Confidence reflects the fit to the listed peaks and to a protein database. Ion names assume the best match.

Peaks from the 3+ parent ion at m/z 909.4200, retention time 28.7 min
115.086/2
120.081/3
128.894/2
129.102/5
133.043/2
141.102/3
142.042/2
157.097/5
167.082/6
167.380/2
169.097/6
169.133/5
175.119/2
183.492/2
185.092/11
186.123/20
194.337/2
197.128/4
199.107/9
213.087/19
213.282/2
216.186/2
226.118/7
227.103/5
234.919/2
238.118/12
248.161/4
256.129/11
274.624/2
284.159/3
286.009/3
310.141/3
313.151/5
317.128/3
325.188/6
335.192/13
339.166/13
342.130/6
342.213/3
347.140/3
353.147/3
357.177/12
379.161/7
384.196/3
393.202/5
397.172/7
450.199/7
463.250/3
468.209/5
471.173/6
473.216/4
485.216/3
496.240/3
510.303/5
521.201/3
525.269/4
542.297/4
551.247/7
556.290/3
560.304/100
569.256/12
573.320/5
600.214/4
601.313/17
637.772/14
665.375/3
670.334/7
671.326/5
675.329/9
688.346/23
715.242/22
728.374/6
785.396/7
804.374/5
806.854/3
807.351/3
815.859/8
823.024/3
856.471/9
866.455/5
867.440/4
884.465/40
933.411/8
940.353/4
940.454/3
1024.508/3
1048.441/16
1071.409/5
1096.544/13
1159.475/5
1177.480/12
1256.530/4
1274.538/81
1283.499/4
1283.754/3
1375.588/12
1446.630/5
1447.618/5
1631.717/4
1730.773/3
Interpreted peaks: 248.161 = y2, 335.192 = y3, 463.250 = y4, 560.304 = y5, 675.329 = y6, 804.374 = y7, 933.411 = y8, 1048.441 = y9, 1177.480 = y10, 1274.538 = y11, 637.772 = y11++, 1375.588 = y12, 1446.630 = y13, 815.859 = y15++, 157.097 = b2, 342.213 = b3, 601.313 = b5, 688.346 = b6, 785.396 = b7, 393.202 = b7++, 884.465 = b8, 1096.544 = b10, 542.297 = y5-H2O, 1159.475 = y10-H2O, 1256.530 = y11-H2O, 806.854 = y15-H2O++, 807.351 = y15-NH3++, 325.188 = b3-NH3, 485.216 = b4-NH3, 670.334 = b6-H2O, 384.196 = b7-H2O++, 866.455 = b8-H2O, 867.440 = b8-NH3, 129.102 = a2, 573.320 = a5, 856.471 = a8, 167.082 = int(SP-H2O), 169.133 = int(PV-CO), 185.092 = int(SP), 197.128 = int(PV), 199.107 = int(TP), 213.087 = int(PD), 226.118 = int(PQ), 227.103 = int(PE), 238.118 = int(PSA-H2O), 256.129 = int(PSA), 284.159 = int(VSP), 310.141 = int(PDP), 313.151 = int(PQS), 342.130 = int(PED), 347.140 = int(C[Carbamidomethyl]VS), 357.177 = int(PSAT), 397.172 = int(PDPS), 468.209 = int(PDPSA), 471.173 = int(PEDE), 569.256 = int(PDPSAT), 600.214 = int(PEDEE), 715.242 = int(PEDEED), 133.043 = immonium C(cam)
First choice: GVK[Carbamidomethyl]C[Carbamidomethyl]VSPVPDPSATPEDEEDPQSTK (0.80); or [Carbamidomethyl]-GVKC[Carbamidomethyl]VSPVPDPSATPEDEEDPQSTK (0.10)
Positional isomers that this scan does not fully resolve.

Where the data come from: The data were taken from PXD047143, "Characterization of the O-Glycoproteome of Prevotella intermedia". The analysed material came from Prevotella intermedia ATCC 25611 = DSM 20706. Recorded for this sample: strain: ATCC 25611. The sample was digested using trypsin. The mass spectrometer was Orbitrap Fusion Lumos.